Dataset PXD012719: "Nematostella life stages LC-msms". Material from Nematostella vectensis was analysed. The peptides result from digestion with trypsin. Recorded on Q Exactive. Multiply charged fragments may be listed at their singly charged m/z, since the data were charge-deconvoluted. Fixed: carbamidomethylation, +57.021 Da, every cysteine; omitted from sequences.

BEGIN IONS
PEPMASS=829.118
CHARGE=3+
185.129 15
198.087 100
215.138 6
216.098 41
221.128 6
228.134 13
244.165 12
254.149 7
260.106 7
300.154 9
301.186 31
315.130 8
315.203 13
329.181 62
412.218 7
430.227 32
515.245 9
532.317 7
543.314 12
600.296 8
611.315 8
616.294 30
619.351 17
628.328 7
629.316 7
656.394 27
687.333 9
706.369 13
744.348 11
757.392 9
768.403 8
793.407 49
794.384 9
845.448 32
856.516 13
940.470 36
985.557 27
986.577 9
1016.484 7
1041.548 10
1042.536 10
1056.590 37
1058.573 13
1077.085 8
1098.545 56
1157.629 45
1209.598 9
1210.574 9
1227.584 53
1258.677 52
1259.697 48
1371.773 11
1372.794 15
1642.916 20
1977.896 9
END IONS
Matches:
#1 [Carbamyl]-TAITDAAGVASLLTTAETVIVEAPK (high, 90%)
Calculated monoisotopic mass: 2484.3323 Da
Bonds covered: 17 of 24
Protein match: Heat shock protein 60 (NEMVEDRAFT_v1g178049, A7RHS7)
Taxon: Nematostella vectensis
Precursor neutral mass: 2484.332 Da
Residues the ladder does not order: T1-A2, D5-A6, A10-L12, T18-V19, V21-E22, P24-K25
Peak labels:
185.13,internal AI
198.09,b2-H2O
215.14,internal IT
216.10,b2
228.13,internal AGV
244.17,y2
300.15,internal VEA
301.19,a3
315.13,internal DAAG
315.20,y3
329.18,b3
412.22,b4-H2O
430.23,b4
543.31,y5
616.29,b6
656.39,y6
687.33,b7
744.35,b8
856.52,y8
985.56,y9
1056.59,y10
1157.63,y11
1258.68,y12
1371.77,y13
1642.92,y16